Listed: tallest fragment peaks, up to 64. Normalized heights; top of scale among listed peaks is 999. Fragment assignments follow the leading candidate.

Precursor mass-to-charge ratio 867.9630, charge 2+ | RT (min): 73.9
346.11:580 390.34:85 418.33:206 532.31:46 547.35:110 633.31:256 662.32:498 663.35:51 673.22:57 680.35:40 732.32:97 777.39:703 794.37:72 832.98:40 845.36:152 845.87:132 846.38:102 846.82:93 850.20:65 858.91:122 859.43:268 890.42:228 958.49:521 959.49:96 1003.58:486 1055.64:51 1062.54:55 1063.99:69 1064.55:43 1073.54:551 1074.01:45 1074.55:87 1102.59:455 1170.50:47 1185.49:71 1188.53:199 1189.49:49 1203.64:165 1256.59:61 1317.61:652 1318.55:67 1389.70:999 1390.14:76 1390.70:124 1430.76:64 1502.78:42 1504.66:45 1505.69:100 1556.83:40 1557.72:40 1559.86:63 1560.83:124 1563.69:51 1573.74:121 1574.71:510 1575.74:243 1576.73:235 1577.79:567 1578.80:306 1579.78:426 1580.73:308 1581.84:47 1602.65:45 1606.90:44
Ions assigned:
| m/z | ion |
|---|---|
| 346.11 | y3 +GNR |
| 532.31 | y5 +AD |
| 633.31 | y6 +T |
| 732.32 | y7 +V |
| 845.36 | y8 +L |
| 958.49 | y9 +I |
| 1073.54 | y10 +D |
| 1188.53 | y11 +D |
| 1317.61 | y12 +E |
| 418.33 | b1 +[TMTpro]-I |
| 547.35 | b2 +E |
| 662.32 | b3 +D |
| 777.39 | b4 +D |
| 890.42 | b5 +I |
| 1003.58 | b6 +L |
| 1102.59 | b7 +V |
| 1203.64 | b8 +T |
| 1389.70 | b10 +AD |
| 1560.83 | b12 +GN |
| 1055.64 | y10-H2O |
| 1170.50 | y11-H2O |
| 1185.49 | b8-H2O |
| 1256.59 | b9-H2O |
| 390.34 | a1 |
| 858.91 | precursor-H2O 2+ |
| 663.35 | b3 isotope |
| 959.49 | y9 isotope |
| 1189.49 | y11 isotope |
| 1318.55 | y12 isotope |
Likeliest peptide: [TMTpro]-IEDDILVTADGNR
Confidence: 99%
Mods: a TMTpro tag on the N-terminus
Matched intensity: 62%
Taxon: Streptomyces formicae
Order not shown by the fragments: A9-D10, G11-N12

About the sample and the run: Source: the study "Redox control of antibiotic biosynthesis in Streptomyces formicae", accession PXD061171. Taxonomy: Streptomyces formicae. The sample: material: whole-cell biomass; medium: SFM agar; time: 5 days growth. Proteins were subjected to digestion with trypsin. Fragmentation: CID; instrument: Orbitrap Eclipse. MS2 resolution: low (0.5 m/z tolerance).